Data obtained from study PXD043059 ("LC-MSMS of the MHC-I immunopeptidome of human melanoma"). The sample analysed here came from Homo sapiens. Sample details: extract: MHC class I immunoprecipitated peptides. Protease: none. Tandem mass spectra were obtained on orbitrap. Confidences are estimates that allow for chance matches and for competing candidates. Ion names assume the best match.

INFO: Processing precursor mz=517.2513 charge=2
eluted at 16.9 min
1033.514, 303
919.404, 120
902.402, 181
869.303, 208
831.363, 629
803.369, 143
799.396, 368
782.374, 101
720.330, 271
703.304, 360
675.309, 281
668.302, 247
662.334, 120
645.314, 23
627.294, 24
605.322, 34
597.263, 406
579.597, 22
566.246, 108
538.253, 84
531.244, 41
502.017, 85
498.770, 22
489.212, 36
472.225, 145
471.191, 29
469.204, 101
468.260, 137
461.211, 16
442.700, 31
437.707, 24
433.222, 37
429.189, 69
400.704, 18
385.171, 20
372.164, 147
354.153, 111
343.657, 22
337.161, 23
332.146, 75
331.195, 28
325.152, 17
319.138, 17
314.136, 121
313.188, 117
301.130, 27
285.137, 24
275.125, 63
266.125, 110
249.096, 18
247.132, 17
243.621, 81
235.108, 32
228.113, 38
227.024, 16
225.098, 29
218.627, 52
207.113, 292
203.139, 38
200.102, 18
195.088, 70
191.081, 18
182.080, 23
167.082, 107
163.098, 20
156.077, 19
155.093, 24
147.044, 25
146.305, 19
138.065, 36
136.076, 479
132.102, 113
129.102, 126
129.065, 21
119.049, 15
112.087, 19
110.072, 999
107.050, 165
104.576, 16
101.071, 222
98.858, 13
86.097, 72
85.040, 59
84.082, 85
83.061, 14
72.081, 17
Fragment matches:
| m/z | ion |
|---|---|
| 132.102 | y1 +L |
| 203.139 | y2 +A |
| 331.195 | y3 +Q |
| 468.260 | y4 +H |
| 605.322 | y5 +H |
| 662.334 | y6 +G |
| 799.396 | y7 +H |
| 235.108 | b2 +AY |
| 372.164 | b3 +H |
| 429.189 | b4 +G |
| 566.246 | b5 +H |
| 703.304 | b6 +H |
| 831.363 | b7 +Q |
| 902.402 | b8 +A |
| 313.188 | y3-H2O |
| 645.314 | y6-NH3 |
| 782.374 | y7-NH3 |
| 354.153 | b3-H2O |
| 442.700 | b8-H2O^2 |
| 207.113 | a2 |
| 538.253 | a5 |
| 675.309 | a6 |
| 803.369 | a7 |
| 195.088 | HG internal |
| 200.102 | QA internal |
| 247.132 | HH-CO internal |
| 266.125 | HQ internal |
| 275.125 | HH internal |
| 301.130 | YH internal |
| 332.146 | HGH internal |
| 337.161 | HQA internal |
| 469.204 | HGHH internal |
| 86.097 | immonium L/I |
| 101.071 | immonium Q |
| 110.072 | immonium H |
| 136.076 | immonium Y |
Best hit: AYHGHHQAL
Match confidence: very high, 99%
Mods: none
Monoisotopic mass: 1032.4890 Da
Intensity explained: 63%
Bond coverage: 7 of 8
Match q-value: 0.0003
From protein: Serine/threonine-protein phosphatase 6 regulatory ankyrin repeat subunit A (ANKRD28, O15084)
Taxon: Homo sapiens
Precursor neutral mass: 1032.488 Da